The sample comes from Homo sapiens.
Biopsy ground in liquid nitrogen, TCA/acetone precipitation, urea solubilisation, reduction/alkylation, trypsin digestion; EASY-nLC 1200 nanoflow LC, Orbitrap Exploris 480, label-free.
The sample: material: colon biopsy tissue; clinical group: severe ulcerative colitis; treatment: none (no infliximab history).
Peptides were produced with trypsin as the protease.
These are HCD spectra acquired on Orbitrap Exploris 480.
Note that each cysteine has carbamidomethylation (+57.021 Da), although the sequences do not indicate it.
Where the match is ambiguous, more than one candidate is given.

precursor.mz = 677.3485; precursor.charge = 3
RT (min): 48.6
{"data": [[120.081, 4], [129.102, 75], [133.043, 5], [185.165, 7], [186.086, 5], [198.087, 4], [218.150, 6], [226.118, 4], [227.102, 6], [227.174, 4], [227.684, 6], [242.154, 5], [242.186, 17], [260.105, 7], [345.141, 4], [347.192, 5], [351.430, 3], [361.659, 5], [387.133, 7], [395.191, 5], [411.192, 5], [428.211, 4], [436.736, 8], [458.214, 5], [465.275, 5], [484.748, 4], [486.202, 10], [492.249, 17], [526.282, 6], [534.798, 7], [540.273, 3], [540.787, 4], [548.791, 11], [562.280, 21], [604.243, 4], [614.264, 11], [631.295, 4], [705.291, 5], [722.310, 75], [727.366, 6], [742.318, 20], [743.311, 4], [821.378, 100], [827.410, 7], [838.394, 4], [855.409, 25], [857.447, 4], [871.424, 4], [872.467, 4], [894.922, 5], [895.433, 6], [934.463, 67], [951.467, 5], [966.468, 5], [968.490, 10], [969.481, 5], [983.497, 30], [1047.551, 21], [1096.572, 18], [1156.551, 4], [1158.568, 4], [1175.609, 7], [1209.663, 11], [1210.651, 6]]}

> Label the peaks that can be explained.
y(2) (218.150) | y(3) (347.192) | y(5) (562.280) | y(6) (722.310) | y(6)++ (361.659) | y(7) (821.378) | y(7)++ (411.192) | y(8) (934.463) | y(9) (1047.551) | y(10) (1175.609) | y(15)++ (894.922) | b(2) (242.186) | b(8) (983.497) | b(8)++ (492.249) | b(9) (1096.572) | b(9)++ (548.791) | b(10) (1209.663) | y(1)-H2O (129.102) | y(6)-NH3 (705.291) | y(10)-NH3 (1158.568) | b(8)-NH3 (966.468) | b(9)-NH3++ (540.273) | internal PE (227.102) | internal LL (227.174) | internal CV (260.105) | internal SQE (345.141) | internal PEC (387.133) | internal PECV (486.202) | internal PECVQQ (742.318) | imm(C(cam)) (133.043)

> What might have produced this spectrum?
LKPECVQQLLVCSQEAK - almost certain, 99%

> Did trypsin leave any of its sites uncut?
Count: 0.